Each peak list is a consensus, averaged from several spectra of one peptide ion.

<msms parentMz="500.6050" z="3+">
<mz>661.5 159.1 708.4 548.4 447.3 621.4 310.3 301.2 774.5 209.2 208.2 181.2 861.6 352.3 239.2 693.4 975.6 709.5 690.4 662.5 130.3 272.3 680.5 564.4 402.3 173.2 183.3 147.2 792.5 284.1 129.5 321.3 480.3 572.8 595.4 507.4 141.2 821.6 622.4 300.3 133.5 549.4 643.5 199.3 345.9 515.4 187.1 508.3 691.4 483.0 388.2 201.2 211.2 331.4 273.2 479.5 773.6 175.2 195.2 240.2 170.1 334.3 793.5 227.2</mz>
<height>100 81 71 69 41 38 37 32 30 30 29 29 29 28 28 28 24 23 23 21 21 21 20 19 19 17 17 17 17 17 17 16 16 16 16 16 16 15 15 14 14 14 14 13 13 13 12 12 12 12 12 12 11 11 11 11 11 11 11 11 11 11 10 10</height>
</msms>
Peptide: QPLWNSLLTHYK, 99%
Modified residues: none; Monoisotopic mass: 1498.7932 Da; Bond coverage: 8 of 11
What each peak is: y1 at 147.2; y2 at 310.3; y3 at 447.3; y4 at 548.4; y5 at 661.5; y5^2 at 331.4; y6 at 774.5; y7 at 861.6; y8 at 975.6; y5-18 at 643.5; b2-18 at 208.2; b2-17 at 209.2; b3-18 at 321.3; b4-18 at 507.4; b5-18 at 621.4; b6-18 at 708.4; imm W at 159.1; y4 M+1 at 549.4; y5 M+1 at 662.5; b6-18 M+1 at 709.5

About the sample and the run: This one is from Zea mays. How were the ions fragmented? By HCD. Fragment masses are of low resolution, good to about 0.5 m/z.